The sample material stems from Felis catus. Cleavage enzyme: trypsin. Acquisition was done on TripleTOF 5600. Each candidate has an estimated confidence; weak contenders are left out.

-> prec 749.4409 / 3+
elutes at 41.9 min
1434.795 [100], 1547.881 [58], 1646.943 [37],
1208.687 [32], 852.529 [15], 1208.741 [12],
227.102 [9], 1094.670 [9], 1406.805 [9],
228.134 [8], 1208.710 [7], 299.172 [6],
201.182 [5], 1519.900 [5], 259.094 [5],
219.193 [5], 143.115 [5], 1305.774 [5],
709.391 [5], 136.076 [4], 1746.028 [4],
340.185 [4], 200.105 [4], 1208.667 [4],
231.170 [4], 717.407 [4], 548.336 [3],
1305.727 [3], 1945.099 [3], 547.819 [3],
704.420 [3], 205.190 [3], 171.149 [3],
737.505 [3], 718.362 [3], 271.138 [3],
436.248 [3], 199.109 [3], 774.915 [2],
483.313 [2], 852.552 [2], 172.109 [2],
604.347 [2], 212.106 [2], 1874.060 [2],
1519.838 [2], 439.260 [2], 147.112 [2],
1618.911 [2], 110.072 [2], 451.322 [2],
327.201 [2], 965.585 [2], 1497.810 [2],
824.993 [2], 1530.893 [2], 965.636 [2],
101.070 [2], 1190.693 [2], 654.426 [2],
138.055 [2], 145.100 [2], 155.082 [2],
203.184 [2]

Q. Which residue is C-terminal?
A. It is leucine or isoleucine (L/I).

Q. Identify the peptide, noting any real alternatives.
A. (itraq8)-K(itraq8)DIENPEIVVQAAVL
P(correct): 99%

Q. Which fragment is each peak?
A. 231.170: y2, 737.505: b1, 852.529: b2, 965.636: b3, 483.313: b3++, 1094.670: b4, 1208.710: b5, 1305.774: b6, 1434.795: b7, 1547.881: b8, 1646.943: b9, 1746.028: b10, 1874.060: b11, 1945.099: b12, 1190.693: b5-H2O, 709.391: b7-NH3++, 1406.805: a7, 227.102: int. PE, 228.134: int. VQ, 271.138: int. QAA, 299.172: int. VQA, 327.201: int. VVQ, 340.185: int. PEI, 101.070: Q immonium

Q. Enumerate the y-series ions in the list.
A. y2.

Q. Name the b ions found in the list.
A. b1, b2, b3, b4, b5, b6, b7, b8, b9, b10, b11 and b12.